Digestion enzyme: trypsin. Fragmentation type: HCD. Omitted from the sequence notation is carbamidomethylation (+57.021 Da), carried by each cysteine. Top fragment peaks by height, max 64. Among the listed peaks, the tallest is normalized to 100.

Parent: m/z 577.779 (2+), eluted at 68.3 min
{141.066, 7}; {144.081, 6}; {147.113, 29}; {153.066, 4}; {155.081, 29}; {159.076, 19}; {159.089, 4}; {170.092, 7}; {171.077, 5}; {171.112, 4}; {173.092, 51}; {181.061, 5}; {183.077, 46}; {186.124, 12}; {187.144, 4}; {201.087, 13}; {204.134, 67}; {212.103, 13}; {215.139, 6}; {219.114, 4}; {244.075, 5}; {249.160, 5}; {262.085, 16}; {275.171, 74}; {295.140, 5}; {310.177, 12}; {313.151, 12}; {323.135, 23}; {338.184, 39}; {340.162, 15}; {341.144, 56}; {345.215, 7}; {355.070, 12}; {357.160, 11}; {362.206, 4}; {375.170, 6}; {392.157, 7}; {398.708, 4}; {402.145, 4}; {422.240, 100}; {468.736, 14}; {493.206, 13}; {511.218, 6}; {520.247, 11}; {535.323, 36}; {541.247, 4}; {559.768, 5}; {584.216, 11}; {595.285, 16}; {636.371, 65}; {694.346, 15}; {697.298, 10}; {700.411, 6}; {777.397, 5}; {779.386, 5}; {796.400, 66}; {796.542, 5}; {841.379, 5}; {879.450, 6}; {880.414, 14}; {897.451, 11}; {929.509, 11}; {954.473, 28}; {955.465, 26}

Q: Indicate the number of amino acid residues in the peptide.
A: It has 11 residues.

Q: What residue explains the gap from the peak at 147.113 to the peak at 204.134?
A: The interval measures 57.021 and matches glycine (G), residue mass 57.021.

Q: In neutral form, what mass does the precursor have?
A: Using (m/z − 1.00728) × 2, the mass is 1153.543 Da.

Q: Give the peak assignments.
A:
141.066  int. GT-H2O
147.113  y1
159.076  int. GT
173.092  a2
183.077  b2-H2O
186.124  y2-H2O
187.144  int. TI-CO
201.087  b2
204.134  y2
215.139  int. TI
219.114  int. FA
244.075  int. TC-H2O
262.085  int. TC
275.171  y3
310.177  y6-NH3^2
341.144  b4-H2O
357.160  int. CTI-H2O
362.206  int. TIF
375.170  int. CTI
398.708  y7^2
422.240  y4
468.736  y9-H2O^2
535.323  y5
636.371  y6
796.400  y7
897.451  y8
954.473  y9

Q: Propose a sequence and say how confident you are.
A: EAGTCTIFAGK (near certain, 99%)